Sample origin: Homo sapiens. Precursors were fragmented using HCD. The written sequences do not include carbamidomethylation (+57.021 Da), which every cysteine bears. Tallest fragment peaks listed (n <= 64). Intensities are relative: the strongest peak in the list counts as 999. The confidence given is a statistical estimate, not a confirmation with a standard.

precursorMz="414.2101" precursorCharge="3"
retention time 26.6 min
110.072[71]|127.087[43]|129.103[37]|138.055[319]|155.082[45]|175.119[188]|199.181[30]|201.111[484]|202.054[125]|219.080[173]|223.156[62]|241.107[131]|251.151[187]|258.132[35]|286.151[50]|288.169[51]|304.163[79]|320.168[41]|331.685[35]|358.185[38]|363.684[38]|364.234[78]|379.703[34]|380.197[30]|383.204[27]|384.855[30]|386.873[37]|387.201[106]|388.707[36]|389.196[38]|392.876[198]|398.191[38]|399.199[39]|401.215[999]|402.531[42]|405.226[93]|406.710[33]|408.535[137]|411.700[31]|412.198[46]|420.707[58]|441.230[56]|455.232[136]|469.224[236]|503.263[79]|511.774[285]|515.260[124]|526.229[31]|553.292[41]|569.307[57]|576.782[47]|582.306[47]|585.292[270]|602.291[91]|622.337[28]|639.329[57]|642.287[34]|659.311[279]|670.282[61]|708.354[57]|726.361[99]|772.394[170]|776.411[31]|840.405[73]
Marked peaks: 110.072: imm H, 155.082: b2-CH4SO, 175.119: y1, 201.111: y3(2+), 219.080: b2, 223.156: LH-CO internal, 251.151: LH internal, 258.132: y4(2+), 286.151: y2-H2O, 304.163: y2, 320.168: b6(2+), 363.684: b7(2+), 364.234: LHI internal, 383.204: y3-H2O, 392.876: p-CH4SO(3+), 401.215: y3, 405.226: b4-CH4SO, 408.535: p-NH3(3+), 411.700: b8-H2O(2+), 420.707: b8(2+), 441.230: a4, 455.232: y8(2+), 469.224: b4, 503.263: y9-NH3(2+), 511.774: y9(2+), 515.260: y4, 553.292: y10-CH4SO(2+), 576.782: y10-NH3(2+), 582.306: b5, 585.292: y10(2+), 602.291: y5, 639.329: b6, 642.287: y6-NH3, 659.311: y6, 708.354: b7-H2O, 726.361: b7, 772.394: y7, 776.411: b8-CH4SO, 840.405: b8
Candidates, best first:
  AM[+15.9949]LHIGSNPER [99%]
Modifications: oxidation on M2
Cleavages seen: 10 of 10
From protein: Transcription factor EB (TFEB, P19484)
Protein positions: 145-155
Organism: Homo sapiens
Observed mass: 1239.608 Da